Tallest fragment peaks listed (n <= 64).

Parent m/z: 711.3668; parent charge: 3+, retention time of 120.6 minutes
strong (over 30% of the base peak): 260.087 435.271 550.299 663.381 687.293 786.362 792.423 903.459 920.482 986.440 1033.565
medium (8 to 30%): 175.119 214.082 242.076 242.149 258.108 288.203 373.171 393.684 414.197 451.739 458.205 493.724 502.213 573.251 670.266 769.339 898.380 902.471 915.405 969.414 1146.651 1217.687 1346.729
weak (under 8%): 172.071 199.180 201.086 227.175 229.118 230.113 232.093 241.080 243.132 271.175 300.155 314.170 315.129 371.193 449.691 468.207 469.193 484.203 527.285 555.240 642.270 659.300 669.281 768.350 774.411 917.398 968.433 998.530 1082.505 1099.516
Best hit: SD[Carbamidomethyl]LEANVEALIQEIDFLR
Estimated confidence: weak, 50%
Next best: [Carbamidomethyl]-SDLEANVEALIQEIDFLR [very weak, 20%]
Precursor neutral mass: 2131.079 Da
Peak identities (best match): [(175.119, "y1"), (199.180, "internal LI-CO"), (201.086, "internal EA"), (227.175, "internal LI"), (229.118, "internal VE"), (230.113, "internal QE-CO"), (232.093, "a2"), (242.076, "b2-H2O"), (242.149, "internal IQ"), (243.132, "internal LE"), (258.108, "internal QE"), (260.087, "b2"), (271.175, "y2-NH3"), (288.203, "y2"), (300.155, "internal VEA"), (314.170, "internal LEA"), (315.129, "internal EAN"), (371.193, "internal IQE"), (373.171, "b3"), (414.197, "internal EANV"), (435.271, "y3"), (451.739, "y7-H2O++"), (484.203, "b4-H2O"), (502.213, "b4"), (550.299, "y4"), (555.240, "b5-H2O"), (573.251, "b5"), (659.300, "a6"), (663.381, "y5"), (669.281, "b6-H2O"), (670.266, "b6-NH3"), (687.293, "b6"), (768.350, "b7-H2O"), (769.339, "b7-NH3"), (774.411, "y6-H2O"), (786.362, "b7"), (792.423, "y6"), (898.380, "b8-NH3"), (902.471, "y7-H2O"), (903.459, "y7-NH3"), (915.405, "b8"), (920.482, "y7"), (968.433, "b9-H2O"), (969.414, "b9-NH3"), (986.440, "b9"), (1033.565, "y8"), (1082.505, "b10-NH3"), (1099.516, "b10"), (1146.651, "y9"), (1217.687, "y10"), (1346.729, "y11")]

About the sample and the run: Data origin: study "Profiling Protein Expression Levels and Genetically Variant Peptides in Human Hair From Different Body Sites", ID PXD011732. Origin (species): Homo sapiens. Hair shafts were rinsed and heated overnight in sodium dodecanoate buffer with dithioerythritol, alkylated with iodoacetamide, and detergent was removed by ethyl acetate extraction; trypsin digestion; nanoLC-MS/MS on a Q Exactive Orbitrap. Protease: trypsin. Acquisition: HCD on Q Exactive.